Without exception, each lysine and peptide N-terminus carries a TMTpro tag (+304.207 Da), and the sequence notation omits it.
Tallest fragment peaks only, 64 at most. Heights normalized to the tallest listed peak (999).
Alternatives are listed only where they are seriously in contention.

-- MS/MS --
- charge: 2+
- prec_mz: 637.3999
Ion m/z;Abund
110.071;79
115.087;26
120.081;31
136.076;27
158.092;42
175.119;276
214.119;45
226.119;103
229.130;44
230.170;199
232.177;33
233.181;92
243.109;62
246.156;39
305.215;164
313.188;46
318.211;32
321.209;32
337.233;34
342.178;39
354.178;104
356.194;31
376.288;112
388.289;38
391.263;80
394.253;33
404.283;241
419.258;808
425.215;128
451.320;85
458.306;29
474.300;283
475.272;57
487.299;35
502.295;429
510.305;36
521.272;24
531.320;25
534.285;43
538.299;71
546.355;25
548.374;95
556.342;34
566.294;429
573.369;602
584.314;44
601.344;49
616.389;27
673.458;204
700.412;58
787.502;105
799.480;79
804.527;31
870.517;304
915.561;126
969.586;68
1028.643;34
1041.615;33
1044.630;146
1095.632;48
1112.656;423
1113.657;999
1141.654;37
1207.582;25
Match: VAVVNQIAR
Confidence: 99%
Alternative assignments: none
Molecular formula: C50[13C]7H101N15[15N]2O15
Precursor error: +1.1 ppm
Bond coverage: 8 of 8
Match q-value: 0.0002
Measured neutral mass: 1272.785 Da
Interpreted peaks:
| m/z | ion |
|---|---|
| 870.517 | y8 |
| 175.119 | y1 |
| 404.283 | b1 |
| 673.458 | b4 |
| 305.215 | tag ion |
| 915.561 | b6 |
| 376.288 | a1 |
| 787.502 | b5 |
| 799.480 | y7 |
| 700.412 | y6 |
| 601.344 | y5 |
| 313.188 | int(VVN) |
| 229.130 | y2-NH3 |
| 584.314 | y5-NH3 |
| 158.092 | y1-NH3 |
| 342.178 | int(VNQ) |
| 246.156 | y2 |
| 487.299 | y4 |
| 1028.643 | b7 |
| 356.194 | int(NQI) |

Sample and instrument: Taxon: Mus musculus. The sample: strain: C57BL/6J; genotype: wild type; mixed in run: ages 6, 15, 24 and 30 months. The protease used was trypsin. The measurements were made on Orbitrap Fusion Lumos.